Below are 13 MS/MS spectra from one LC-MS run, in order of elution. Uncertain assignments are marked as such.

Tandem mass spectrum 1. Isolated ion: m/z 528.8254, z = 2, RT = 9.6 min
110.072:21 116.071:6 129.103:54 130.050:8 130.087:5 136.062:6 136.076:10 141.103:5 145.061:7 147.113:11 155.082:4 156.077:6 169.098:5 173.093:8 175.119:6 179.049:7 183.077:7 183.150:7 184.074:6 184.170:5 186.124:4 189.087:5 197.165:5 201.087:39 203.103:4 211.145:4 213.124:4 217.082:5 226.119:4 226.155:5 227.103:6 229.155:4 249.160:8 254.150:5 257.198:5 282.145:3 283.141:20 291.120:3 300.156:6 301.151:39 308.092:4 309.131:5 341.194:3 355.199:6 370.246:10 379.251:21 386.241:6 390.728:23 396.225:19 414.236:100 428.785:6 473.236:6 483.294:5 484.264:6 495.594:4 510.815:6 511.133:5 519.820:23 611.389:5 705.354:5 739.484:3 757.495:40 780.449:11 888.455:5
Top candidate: EAVPEKKKK 90%
Ion assignments: 129.103 is y1-H2O, 130.087 is y1-NH3, 147.113 is y1, 173.093 is a2, 183.077 is b2-H2O, 201.087 is b2, 257.198 is y2-H2O, 282.145 is b3-H2O, 300.156 is b3, 355.199 is PEK internal, 370.246 is y6-H2O(2+), 379.251 is y6(2+), 386.241 is EKK internal, 428.785 is y7(2+), 483.294 is PEKK internal, 519.820 is precursor-H2O(2+), 611.389 is PEKKK internal, 739.484 is y6-H2O, 757.495 is y6

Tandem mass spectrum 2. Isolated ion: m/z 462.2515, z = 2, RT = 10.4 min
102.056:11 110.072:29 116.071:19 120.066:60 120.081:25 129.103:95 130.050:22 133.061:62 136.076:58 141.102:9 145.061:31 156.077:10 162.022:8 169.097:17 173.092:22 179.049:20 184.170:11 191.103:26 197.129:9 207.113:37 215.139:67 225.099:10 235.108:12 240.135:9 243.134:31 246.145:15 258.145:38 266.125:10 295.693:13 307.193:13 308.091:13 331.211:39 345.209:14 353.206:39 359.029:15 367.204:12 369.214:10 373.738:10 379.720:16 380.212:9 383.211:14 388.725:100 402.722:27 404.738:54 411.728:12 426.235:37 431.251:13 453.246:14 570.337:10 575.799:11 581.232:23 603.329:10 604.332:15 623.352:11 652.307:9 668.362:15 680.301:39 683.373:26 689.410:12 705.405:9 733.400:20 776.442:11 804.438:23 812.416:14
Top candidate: DGKRLYAT 85%
Ion assignments: 102.056 is y1-H2O, 120.066 is y1, 136.076 is imm Y, 145.061 is a2, 173.092 is y2-H2O, 191.103 is y2, 367.204 is b6(2+), 402.722 is b7(2+), 404.738 is y7(2+), 453.246 is precursor-H2O(2+), 570.337 is b5, 623.352 is y5, 705.405 is a6, 733.400 is b6, 776.442 is a7, 804.438 is b7

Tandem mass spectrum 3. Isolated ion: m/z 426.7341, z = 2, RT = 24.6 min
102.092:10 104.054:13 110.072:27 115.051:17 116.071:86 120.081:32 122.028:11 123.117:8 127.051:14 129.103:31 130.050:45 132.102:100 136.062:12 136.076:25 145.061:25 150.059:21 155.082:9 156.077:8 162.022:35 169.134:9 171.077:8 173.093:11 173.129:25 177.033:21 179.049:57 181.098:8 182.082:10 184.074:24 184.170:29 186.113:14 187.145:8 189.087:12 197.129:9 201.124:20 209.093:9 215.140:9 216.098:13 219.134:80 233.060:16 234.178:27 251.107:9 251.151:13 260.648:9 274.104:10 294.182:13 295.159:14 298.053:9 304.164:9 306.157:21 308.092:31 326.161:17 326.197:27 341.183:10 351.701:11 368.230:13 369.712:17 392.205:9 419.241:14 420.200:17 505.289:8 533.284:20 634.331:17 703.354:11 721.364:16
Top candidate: GGPAHITSL 90%
Ion assignments: 110.072 is imm H, 115.051 is b2, 132.102 is y1, 201.124 is y2-H2O, 219.134 is y2, 306.157 is PAH internal, 369.712 is y7(2+), 392.205 is a5, 419.241 is PAHI internal, 420.200 is b5, 505.289 is a6, 533.284 is b6, 634.331 is b7, 703.354 is b8-H2O, 721.364 is b8

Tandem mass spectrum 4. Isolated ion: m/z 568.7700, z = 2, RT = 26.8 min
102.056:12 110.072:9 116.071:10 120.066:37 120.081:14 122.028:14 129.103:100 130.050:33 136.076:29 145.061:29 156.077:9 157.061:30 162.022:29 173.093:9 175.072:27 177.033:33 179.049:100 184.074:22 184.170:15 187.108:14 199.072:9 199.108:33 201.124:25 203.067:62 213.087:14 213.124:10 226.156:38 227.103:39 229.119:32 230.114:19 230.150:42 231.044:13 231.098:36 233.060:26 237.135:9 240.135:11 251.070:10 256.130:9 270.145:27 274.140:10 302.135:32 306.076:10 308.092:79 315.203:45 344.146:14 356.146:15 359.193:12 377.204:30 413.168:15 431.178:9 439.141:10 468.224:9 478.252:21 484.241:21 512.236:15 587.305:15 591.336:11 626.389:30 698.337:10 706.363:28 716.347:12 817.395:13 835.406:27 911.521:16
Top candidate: SDVEDLTKET 99%
Ion assignments: 102.056 is y1-H2O, 120.066 is y1, 175.072 is a2, 203.067 is b2, 231.098 is y2-H2O, 274.140 is a3, 302.135 is b3, 344.146 is DVE internal, 359.193 is y3-H2O, 377.204 is y3, 413.168 is b4-H2O, 431.178 is b4, 478.252 is y4, 591.336 is y5, 706.363 is y6, 817.395 is y7-H2O, 835.406 is y7

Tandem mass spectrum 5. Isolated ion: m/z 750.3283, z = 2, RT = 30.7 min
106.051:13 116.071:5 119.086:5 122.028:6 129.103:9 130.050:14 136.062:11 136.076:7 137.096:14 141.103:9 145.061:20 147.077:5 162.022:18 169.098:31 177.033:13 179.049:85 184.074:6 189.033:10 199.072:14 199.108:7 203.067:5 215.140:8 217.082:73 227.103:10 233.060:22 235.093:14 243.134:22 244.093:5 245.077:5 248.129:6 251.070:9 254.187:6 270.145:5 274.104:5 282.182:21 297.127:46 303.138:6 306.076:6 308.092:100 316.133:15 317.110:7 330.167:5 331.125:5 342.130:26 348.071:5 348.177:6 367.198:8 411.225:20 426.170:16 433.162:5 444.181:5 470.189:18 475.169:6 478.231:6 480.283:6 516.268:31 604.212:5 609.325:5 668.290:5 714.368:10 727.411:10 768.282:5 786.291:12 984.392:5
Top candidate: DSNPEDQPTPAIES 99%
Ion assignments: 106.051 is y1, 203.067 is b2, 217.082 is y2-H2O, 235.093 is y2, 270.145 is TPA internal, 282.182 is PAI internal, 317.110 is b3, 330.167 is y3-H2O, 342.130 is PED internal, 348.177 is y3, 367.198 is PTPA internal, 411.225 is PAIE internal, 470.189 is PEDQ internal, 480.283 is PTPAI internal, 516.268 is y5, 609.325 is PTPAIE internal, 668.290 is PEDQPT internal, 714.368 is y7, 768.282 is b7-H2O, 786.291 is b7, 984.392 is b9

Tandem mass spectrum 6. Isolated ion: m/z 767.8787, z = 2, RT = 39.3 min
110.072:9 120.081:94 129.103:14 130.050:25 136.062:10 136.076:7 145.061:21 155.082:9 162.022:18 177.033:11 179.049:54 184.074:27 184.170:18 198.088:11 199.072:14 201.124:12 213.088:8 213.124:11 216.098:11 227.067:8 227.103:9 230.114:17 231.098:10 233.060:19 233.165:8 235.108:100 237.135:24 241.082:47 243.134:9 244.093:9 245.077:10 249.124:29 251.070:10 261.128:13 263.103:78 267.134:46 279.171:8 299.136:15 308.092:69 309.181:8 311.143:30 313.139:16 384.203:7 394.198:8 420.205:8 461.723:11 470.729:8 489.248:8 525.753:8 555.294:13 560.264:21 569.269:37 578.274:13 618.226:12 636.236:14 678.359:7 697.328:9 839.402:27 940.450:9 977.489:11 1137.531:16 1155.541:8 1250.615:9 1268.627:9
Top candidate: VHTGSSGAAATQSLFT 90%
Ion assignments: 110.072 is imm H, 120.081 is imm F, 198.088 is SGA-H2O internal, 216.098 is SGA internal, 237.135 is b2, 249.124 is y2-H2O, 267.134 is y2, 420.205 is b10(2+), 461.723 is b11-H2O(2+), 470.729 is b11(2+), 525.753 is b12-H2O(2+), 569.269 is b6, 578.274 is b13(2+), 697.328 is b8, 839.402 is b10, 940.450 is b11, 1137.531 is b13-H2O, 1155.541 is b13, 1250.615 is b14-H2O, 1268.627 is b14

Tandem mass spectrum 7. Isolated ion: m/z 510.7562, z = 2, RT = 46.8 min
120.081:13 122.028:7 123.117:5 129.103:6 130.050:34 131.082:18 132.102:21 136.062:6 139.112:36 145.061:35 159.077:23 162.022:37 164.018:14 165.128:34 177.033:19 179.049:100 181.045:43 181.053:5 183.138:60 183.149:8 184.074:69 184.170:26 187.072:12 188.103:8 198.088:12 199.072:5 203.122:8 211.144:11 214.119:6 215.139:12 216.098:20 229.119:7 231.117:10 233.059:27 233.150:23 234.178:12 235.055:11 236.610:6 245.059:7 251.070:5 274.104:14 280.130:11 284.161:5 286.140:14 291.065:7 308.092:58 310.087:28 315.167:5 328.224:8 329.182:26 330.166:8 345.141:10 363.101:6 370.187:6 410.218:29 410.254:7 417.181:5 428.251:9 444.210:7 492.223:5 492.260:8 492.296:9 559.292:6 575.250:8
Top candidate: ASGEVMVNTL 99%
Ion assignments: 131.082 is a2, 132.102 is y1, 159.077 is b2, 188.103 is a3, 198.088 is b3-H2O, 215.139 is y2-H2O, 216.098 is b3, 233.150 is y2, 329.182 is y3-H2O, 330.166 is y3-NH3, 345.141 is b4, 428.251 is y4-H2O, 444.210 is b5, 559.292 is y5-H2O, 575.250 is b6

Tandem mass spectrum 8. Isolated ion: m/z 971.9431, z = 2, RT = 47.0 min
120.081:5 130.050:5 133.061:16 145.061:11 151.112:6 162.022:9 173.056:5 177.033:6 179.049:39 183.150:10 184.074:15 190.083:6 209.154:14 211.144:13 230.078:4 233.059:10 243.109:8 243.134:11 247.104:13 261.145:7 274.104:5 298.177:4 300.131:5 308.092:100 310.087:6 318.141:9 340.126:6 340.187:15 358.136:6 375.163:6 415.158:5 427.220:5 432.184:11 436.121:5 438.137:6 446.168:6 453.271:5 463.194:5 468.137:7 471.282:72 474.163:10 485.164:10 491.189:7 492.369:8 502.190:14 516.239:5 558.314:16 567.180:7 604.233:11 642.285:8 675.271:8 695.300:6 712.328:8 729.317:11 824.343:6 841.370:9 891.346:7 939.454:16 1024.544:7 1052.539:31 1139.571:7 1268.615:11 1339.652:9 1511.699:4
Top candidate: [Acetyl]-AADGERSPLLSEAGDGGAGGN 99%
Ion assignments: 133.061 is y1, 173.056 is y2-NH3, 190.083 is y2, 230.078 is y3-NH3, 243.109 is GGAG internal, 247.104 is y3, 298.177 is SPL internal, 300.131 is y4-H2O, 318.141 is y4, 358.136 is y5-NH3, 375.163 is y5, 415.158 is y6-NH3, 432.184 is y6, 604.233 is y8, 642.285 is b6, 675.271 is y9, 729.317 is b7, 891.346 is y11, 939.454 is b9, 1024.544 is a10, 1052.539 is b10, 1139.571 is b11, 1268.615 is b12, 1339.652 is b13, 1511.699 is b15

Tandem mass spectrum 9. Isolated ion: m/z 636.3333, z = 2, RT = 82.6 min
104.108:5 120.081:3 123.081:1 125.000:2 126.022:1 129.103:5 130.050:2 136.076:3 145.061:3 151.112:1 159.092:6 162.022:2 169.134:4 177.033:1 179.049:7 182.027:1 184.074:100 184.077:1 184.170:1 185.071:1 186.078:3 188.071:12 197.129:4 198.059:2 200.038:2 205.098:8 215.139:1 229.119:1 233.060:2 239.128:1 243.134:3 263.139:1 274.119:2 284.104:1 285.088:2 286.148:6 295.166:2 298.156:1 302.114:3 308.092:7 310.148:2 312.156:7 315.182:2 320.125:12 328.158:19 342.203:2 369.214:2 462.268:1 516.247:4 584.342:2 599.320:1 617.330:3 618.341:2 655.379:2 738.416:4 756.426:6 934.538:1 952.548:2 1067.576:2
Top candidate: TGTKPVATPVDW 90%
Ion assignments: 159.092 is imm W, 205.098 is y1, 302.114 is y2-H2O, 320.125 is y2, 516.247 is y4, 584.342 is b6, 655.379 is b7, 738.416 is b8-H2O, 756.426 is b8, 934.538 is b10-H2O, 952.548 is b10, 1067.576 is b11

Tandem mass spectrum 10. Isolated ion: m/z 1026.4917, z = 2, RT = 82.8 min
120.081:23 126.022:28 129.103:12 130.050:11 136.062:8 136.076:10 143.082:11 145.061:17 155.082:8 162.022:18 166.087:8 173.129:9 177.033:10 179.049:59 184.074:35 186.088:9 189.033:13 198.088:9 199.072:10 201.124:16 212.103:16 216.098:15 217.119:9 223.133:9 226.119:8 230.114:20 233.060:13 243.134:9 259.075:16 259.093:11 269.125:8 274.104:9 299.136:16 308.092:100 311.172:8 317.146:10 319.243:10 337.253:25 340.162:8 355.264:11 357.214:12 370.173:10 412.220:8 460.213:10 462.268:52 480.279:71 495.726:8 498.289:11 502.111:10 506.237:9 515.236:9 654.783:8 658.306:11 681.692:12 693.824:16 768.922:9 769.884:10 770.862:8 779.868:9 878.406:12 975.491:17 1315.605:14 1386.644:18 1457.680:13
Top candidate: AAQGQYVHTGSSGAAATQSLF 90%
Ion assignments: 120.081 is imm F, 136.076 is imm Y, 143.082 is b2, 166.087 is y1, 658.306 is b14(2+), 693.824 is b15(2+), 770.862 is b17-H2O(2+), 779.868 is b17(2+), 878.406 is b19-H2O(2+), 1315.605 is b14, 1386.644 is b15, 1457.680 is b16

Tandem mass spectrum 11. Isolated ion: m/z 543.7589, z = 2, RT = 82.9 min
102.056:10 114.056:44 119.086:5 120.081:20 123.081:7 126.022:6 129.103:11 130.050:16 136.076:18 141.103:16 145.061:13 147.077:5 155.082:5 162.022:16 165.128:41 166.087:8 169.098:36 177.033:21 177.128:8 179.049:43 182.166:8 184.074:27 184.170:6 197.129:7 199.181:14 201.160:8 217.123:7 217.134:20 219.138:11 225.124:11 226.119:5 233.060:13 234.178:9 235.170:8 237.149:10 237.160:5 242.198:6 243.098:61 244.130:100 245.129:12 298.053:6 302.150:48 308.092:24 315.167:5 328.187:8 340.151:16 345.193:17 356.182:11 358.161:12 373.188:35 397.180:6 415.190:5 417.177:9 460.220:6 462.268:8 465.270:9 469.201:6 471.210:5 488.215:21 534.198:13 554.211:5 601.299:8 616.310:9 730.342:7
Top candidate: [Acetyl]-AELDPFGAPAG 95%
Ion assignments: 102.056 is imm E, 114.056 is b1, 120.081 is imm F, 147.077 is y2, 226.119 is y3-H2O, 243.098 is b2, 244.130 is y3, 302.150 is PFG internal, 315.167 is y4, 328.187 is a3, 340.151 is ELD-H2O internal, 356.182 is b3, 358.161 is ELD internal, 373.188 is PFGA internal, 417.177 is DPFG internal, 471.210 is b4, 616.310 is y7

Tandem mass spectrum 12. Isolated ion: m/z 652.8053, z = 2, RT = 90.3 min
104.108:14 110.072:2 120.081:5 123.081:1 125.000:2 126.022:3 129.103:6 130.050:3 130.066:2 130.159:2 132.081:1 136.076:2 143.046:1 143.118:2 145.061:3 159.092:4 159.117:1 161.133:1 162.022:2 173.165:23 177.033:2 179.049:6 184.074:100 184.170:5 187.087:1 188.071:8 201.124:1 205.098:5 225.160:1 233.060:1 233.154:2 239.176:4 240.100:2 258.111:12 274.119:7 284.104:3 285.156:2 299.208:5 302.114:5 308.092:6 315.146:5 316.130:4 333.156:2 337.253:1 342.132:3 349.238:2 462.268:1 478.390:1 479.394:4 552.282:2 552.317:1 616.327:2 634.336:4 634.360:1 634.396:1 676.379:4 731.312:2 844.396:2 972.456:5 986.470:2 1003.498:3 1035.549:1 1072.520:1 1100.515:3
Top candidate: DWSARDIQQW 90%
Ion assignments: 159.092 is imm W, 187.087 is y1-H2O, 205.098 is y1, 274.119 is a2, 284.104 is b2-H2O, 302.114 is b2, 315.146 is y2-H2O, 316.130 is y2-NH3, 333.156 is y2, 731.312 is b6, 844.396 is b7, 972.456 is b8, 986.470 is y8-NH3, 1003.498 is y8, 1072.520 is a9, 1100.515 is b9

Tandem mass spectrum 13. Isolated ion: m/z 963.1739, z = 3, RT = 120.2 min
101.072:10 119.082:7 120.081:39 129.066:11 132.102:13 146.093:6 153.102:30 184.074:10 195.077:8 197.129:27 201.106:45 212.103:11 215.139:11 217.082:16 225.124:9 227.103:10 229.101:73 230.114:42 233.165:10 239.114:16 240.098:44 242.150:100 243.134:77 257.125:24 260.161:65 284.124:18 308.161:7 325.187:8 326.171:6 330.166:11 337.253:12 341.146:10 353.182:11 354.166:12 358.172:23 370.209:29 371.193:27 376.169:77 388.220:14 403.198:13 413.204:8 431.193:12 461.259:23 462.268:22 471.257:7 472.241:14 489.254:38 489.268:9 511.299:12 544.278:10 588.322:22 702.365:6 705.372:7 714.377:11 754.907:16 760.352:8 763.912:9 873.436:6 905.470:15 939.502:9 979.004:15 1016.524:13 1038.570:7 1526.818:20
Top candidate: no confident match

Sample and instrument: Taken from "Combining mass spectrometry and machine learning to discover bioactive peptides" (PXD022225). The sample was obtained from Mus musculus. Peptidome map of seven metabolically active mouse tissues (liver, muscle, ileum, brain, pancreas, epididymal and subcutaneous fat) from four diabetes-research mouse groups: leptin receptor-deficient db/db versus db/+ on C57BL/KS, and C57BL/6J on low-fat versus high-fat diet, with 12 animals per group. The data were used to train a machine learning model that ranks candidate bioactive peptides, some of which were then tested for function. The sample: material: liver; strain: C57BL/KS; genotype: Lepr db/+; health: lean control; time: age 15 weeks. Digestion protocol: none (no protease). Fragmentation technique: HCD.